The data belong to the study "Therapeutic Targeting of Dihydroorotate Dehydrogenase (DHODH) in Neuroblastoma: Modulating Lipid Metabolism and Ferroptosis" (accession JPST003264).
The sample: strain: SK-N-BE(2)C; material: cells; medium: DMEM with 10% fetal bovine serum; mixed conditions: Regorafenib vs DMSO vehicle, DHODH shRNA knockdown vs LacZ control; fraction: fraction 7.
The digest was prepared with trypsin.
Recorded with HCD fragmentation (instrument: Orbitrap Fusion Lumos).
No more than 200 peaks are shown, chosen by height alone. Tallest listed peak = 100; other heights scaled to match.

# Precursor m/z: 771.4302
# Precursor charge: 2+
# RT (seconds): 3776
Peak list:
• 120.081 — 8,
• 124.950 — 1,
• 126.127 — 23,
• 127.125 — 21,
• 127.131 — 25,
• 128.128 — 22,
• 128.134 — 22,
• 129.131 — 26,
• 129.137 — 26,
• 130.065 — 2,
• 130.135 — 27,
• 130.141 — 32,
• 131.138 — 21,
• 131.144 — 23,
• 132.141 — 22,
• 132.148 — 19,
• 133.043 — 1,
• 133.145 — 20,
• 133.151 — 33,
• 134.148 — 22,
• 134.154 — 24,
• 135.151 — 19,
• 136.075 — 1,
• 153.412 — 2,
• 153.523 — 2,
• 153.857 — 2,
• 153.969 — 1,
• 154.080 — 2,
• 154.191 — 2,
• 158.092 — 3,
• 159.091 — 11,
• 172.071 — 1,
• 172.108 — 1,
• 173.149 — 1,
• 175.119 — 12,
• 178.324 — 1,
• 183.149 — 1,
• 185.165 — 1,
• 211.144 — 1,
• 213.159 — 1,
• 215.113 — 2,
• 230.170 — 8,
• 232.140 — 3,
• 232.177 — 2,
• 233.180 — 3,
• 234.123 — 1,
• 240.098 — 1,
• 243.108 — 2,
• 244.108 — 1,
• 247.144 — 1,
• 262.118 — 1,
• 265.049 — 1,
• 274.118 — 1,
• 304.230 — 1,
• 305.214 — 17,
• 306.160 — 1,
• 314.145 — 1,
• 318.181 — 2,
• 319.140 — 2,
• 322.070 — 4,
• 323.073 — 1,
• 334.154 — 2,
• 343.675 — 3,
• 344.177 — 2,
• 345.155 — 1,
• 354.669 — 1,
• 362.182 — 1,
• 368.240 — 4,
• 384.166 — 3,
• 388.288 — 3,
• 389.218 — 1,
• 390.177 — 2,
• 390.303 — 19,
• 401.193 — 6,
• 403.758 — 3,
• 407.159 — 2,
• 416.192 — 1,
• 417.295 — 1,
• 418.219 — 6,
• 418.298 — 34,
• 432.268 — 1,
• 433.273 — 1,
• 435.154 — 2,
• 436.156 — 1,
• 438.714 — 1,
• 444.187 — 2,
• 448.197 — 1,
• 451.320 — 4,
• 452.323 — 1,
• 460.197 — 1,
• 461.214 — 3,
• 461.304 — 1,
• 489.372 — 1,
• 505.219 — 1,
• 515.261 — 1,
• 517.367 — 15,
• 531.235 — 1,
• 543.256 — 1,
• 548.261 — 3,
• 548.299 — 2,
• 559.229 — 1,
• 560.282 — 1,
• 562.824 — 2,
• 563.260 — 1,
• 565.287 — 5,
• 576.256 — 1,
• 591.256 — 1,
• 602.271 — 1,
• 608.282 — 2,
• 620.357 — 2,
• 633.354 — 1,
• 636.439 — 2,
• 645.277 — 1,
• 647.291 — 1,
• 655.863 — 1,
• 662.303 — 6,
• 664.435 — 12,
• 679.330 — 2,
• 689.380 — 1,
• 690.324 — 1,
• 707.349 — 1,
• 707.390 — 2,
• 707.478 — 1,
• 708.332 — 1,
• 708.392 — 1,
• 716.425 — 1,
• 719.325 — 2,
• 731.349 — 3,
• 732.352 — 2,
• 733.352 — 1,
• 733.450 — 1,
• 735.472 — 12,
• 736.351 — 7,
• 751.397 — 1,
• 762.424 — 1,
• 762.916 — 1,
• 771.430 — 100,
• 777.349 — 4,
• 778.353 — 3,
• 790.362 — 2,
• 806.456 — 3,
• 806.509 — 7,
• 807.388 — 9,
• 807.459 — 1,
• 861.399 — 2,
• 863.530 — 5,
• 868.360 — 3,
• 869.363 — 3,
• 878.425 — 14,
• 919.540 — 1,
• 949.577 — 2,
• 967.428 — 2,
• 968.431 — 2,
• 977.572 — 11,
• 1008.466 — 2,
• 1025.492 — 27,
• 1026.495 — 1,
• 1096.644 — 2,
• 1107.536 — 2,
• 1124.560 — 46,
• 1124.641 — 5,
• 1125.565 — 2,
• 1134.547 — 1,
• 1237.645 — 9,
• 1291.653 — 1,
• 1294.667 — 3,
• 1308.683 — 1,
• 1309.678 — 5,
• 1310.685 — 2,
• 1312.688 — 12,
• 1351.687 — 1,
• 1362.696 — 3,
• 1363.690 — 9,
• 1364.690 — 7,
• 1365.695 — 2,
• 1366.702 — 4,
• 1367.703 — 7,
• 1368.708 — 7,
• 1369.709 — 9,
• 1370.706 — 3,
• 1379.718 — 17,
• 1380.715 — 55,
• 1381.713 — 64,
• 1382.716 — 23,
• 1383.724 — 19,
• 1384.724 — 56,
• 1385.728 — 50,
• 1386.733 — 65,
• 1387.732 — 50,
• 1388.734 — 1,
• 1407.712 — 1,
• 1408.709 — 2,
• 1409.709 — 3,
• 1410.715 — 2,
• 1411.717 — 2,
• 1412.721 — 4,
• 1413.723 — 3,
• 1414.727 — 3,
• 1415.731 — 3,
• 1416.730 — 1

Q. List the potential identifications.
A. [TMTpro]-IVFAAGNFWGR [very strong, 99%]

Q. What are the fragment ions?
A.
y1 +R: 175.119
y2 +G: 232.140
y3 +W: 418.219
y4 +F: 565.287
y5 +N: 679.330
y6 +G: 736.351
y7 +A: 807.388
y8 +A: 878.425
y9 +F: 1025.492
y10 +V: 1124.560
b1 +[TMTpro]-I: 418.298
b2 +V: 517.367
b3 +F: 664.435
b4 +A: 735.472
b5 +A: 806.509
b6 +G: 863.530
b7 +N: 977.572
b8 +F: 1124.641
y1-NH3: 158.092
y2-NH3: 215.113
y3-NH3: 401.193
y4-NH3: 548.261
y5-NH3: 662.303
y6-NH3: 719.325
y7-NH3: 790.362
y8-NH3: 861.399
y9-NH3: 1008.466
y10-NH3: 1107.536
a1: 390.303
a2: 489.372
a3: 636.439
a4: 707.478
a7: 949.577
a8: 1096.644
parent-H2O^2: 762.424
parent-NH3^2: 762.916
parent^2: 771.430
AGN internal: 243.108
AAGN internal: 314.145
VFA internal: 318.181
GNF internal: 319.140
VFAA internal: 389.218
AGNF internal: 390.177
NFW internal: 448.197
GNFW internal: 505.219
imm F: 120.081
imm W: 159.091
cleaved tag: 305.214
reporter: 126.127
reporter: 127.125
reporter: 127.131
reporter: 128.128
reporter: 128.134
reporter: 129.131
reporter: 129.137
reporter: 130.135
reporter: 130.141
reporter: 131.138
reporter: 131.144
reporter: 132.141
reporter: 132.148
reporter: 133.145
reporter: 133.151
reporter: 134.148
reporter: 134.154
reporter: 135.151
y9 iso1: 1026.495
y10 iso1: 1125.565

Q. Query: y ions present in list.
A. y1, y2, y3, y4, y5, y6, y7, y8, y9 and y10.